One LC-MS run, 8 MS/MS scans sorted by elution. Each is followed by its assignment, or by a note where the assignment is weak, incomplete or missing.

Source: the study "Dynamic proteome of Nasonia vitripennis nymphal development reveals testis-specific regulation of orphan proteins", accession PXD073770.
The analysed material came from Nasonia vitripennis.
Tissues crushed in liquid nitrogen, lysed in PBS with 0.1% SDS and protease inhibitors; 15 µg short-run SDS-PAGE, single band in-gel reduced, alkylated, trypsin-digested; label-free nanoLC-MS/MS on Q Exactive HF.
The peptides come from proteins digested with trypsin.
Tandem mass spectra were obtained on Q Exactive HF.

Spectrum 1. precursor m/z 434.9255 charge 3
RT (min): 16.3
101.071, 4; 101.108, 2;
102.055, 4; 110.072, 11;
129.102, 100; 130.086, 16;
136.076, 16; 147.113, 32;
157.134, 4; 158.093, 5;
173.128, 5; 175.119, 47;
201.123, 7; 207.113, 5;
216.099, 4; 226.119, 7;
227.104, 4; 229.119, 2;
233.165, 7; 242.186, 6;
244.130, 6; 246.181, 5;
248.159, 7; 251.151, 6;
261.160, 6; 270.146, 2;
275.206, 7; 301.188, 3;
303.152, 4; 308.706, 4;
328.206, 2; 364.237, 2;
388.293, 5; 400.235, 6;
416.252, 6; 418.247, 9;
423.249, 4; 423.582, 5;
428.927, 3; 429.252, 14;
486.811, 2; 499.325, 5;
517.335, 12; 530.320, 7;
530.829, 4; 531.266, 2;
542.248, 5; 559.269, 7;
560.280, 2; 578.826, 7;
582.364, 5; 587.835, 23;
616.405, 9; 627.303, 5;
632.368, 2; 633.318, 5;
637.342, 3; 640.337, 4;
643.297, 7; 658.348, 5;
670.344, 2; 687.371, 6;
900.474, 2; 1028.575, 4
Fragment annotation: y1+ 147.113; y2+ 275.206; y3+ 388.293; b2+ 201.123; b10+ 1028.575; b11++ 578.826; y1-H2O+ 129.102; y1-NH3+ 130.086; b6-NH3+ 627.303; a2+ 173.128; precursor-H2O+++ 428.927; precursor-NH3+++ 429.252; imm(K) 101.108; imm(E) 102.055
Peptide: LSKDAEIASLKK, 50%

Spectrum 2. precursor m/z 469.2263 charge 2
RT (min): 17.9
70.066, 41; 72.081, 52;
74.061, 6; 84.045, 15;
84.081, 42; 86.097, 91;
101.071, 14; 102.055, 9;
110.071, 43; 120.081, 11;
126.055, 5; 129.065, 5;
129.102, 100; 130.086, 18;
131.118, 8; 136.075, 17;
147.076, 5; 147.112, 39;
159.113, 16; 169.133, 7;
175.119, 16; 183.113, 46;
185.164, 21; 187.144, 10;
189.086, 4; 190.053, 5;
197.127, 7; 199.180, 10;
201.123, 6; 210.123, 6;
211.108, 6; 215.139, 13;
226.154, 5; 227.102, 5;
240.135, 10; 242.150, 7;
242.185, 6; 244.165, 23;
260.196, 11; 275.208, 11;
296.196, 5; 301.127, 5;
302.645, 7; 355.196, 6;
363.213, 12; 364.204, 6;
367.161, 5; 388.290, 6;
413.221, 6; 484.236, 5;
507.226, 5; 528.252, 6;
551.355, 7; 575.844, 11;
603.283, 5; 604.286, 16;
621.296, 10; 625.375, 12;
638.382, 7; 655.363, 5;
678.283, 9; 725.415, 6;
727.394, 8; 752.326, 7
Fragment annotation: none
Peptide: no reliable match

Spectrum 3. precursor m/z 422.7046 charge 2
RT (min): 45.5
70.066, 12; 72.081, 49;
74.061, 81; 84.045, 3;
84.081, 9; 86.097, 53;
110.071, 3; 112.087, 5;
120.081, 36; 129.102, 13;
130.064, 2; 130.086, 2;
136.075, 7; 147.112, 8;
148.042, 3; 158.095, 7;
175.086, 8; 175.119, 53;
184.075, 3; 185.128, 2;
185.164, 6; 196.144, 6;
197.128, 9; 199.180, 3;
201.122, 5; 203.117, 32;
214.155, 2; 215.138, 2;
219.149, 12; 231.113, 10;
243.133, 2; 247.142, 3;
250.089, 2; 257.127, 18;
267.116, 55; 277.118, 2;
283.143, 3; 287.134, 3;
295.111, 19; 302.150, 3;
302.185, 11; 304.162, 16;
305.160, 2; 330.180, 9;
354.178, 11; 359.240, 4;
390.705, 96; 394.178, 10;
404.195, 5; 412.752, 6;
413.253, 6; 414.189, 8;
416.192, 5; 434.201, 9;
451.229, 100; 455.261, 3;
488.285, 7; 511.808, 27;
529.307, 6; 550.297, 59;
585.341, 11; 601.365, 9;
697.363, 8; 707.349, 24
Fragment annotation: none
Peptide: no reliable match

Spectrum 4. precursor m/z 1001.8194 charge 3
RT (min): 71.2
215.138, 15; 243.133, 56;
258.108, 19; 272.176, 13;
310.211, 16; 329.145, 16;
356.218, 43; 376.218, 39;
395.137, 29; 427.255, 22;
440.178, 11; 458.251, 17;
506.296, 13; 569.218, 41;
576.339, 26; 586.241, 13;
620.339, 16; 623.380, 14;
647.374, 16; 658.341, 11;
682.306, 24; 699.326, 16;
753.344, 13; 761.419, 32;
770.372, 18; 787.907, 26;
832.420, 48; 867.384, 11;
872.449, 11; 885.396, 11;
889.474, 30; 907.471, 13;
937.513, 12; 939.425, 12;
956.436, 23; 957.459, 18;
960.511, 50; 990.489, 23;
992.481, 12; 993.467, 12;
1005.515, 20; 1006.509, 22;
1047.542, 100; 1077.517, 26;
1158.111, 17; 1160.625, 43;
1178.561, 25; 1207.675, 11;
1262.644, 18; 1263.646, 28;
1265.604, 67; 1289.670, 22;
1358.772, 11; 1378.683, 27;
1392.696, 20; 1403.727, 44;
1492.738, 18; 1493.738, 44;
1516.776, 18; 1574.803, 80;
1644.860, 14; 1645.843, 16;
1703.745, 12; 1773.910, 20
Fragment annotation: none
Peptide: no confident match

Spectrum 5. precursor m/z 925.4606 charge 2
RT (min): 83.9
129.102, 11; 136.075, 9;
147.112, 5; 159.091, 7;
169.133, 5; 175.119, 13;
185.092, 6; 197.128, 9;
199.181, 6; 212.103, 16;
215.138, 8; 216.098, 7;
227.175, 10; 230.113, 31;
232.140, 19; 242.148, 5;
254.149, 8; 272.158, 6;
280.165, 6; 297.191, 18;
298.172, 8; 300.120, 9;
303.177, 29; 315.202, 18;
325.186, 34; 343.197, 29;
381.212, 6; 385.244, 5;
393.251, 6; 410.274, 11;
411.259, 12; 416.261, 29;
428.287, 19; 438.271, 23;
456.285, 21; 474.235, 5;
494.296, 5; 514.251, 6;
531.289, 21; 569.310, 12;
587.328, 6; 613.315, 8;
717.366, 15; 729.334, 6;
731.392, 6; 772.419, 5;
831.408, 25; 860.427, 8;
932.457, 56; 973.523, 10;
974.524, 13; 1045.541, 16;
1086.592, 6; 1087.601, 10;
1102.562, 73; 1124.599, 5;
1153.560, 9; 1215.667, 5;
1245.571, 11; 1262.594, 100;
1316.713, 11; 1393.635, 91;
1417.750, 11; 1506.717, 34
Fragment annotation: none
Peptide: unidentified

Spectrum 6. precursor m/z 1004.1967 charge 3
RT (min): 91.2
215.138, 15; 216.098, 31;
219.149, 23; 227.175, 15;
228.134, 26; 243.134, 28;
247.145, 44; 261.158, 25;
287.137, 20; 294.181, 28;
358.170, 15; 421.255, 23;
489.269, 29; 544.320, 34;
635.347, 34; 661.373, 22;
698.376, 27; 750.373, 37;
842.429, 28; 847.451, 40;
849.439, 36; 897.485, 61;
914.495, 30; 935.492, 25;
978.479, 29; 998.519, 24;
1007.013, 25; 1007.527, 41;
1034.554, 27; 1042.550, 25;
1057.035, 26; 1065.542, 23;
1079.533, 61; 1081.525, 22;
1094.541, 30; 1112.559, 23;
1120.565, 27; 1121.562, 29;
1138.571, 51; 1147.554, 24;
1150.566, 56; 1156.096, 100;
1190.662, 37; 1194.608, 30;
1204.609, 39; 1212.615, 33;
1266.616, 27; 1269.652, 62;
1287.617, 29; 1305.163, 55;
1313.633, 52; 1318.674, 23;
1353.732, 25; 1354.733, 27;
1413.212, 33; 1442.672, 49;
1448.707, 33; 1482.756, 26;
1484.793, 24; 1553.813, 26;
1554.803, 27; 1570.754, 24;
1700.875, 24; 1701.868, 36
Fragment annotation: none
Peptide: no confident match
Some peaks fit a peptide that may have been co-isolated: LASQANIAQVLSELKEYATEVDVDFVR, 3+, precursor 1003.52. Ions: y3+ 421.255; y5+ 635.347; y6+ 750.373; b9+ 897.485; y9+ 1079.533; y11+ 1313.633; y12+ 1442.672

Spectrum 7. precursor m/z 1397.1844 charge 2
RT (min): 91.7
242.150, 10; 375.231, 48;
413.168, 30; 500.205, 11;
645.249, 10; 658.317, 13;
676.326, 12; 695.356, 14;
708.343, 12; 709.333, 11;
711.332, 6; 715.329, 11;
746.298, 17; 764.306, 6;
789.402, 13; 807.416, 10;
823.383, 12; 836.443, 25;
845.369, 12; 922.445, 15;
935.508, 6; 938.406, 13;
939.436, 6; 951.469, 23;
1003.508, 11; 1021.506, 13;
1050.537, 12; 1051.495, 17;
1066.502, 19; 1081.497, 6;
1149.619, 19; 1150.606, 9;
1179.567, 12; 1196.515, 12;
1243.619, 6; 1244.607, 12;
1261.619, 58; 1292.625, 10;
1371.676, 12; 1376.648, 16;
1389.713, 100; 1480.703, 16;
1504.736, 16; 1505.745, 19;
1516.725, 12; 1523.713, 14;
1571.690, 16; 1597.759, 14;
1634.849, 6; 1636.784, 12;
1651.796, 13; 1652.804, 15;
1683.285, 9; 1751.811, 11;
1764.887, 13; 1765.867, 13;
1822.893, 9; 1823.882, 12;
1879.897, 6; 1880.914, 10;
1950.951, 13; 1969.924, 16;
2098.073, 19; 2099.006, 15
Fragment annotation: none
Peptide: no peptide assigned

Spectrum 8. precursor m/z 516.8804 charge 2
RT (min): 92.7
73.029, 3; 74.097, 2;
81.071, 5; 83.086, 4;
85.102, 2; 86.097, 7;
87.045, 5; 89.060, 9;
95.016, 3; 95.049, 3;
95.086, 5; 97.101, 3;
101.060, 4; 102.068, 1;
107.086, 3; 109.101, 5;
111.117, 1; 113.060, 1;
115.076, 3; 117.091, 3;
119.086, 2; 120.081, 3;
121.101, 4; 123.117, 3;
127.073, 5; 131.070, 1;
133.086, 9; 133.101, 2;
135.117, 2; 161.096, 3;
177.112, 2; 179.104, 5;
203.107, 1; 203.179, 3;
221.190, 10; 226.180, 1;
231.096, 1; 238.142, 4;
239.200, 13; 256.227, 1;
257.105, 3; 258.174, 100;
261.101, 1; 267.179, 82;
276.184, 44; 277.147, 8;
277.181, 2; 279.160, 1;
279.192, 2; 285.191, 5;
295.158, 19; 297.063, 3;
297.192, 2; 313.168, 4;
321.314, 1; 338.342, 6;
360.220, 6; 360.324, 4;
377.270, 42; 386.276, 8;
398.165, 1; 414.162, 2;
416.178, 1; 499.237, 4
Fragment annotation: none
Peptide: none found